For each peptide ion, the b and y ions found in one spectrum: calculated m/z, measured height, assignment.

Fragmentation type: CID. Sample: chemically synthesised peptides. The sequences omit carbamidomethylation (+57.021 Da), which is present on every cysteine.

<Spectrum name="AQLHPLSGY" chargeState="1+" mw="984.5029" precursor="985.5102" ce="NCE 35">
<mz>313.187 326.135 439.219 450.246 536.271 547.299 660.383 673.330 747.415 786.414 804.436 914.473</mz>
<intensity>2 3 1 100 68 6 41 27 44 36 36 2</intensity>
<ion>"b3" "y3" "y4" "b4" "y5" "b5" "b6" "y6" "b7" "y7" "b8" "y8"</ion>
</Spectrum>

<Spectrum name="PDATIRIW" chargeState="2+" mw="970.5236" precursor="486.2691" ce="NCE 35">
<mz>205.097 213.087 284.124 318.181 327.682 384.224 385.172 437.743 474.282 498.256 587.366 654.357 688.414 759.451 767.441 874.478</mz>
<intensity>41 100 50 16 41 60 34 1 38 3 53 16 42 56 22 14</intensity>
<ion>"y1" "b2" "b3" "y2" "b6^2" "b7^2" "b4" "y7^2" "y3" "b5" "y4" "b6" "y5" "y6" "b7" "y7"</ion>
</Spectrum>

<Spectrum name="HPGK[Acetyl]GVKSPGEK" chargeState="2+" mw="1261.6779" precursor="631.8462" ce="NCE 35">
<mz>235.119 430.230 486.280 514.790 517.262 558.793 563.317 618.336 645.357 746.431 801.446 833.463 971.552 1028.573 1116.580 1125.626</mz>
<intensity>42 11 3 4 9 26 100 3 2 3 4 3 5 75 3 4</intensity>
<ion>"b2" "y4" "y9^2" "y10^2" "y5" "b11^2" "y11^2" "b6" "y6" "b7" "y8" "b8" "y9" "y10" "b11" "y11"</ion>
</Spectrum>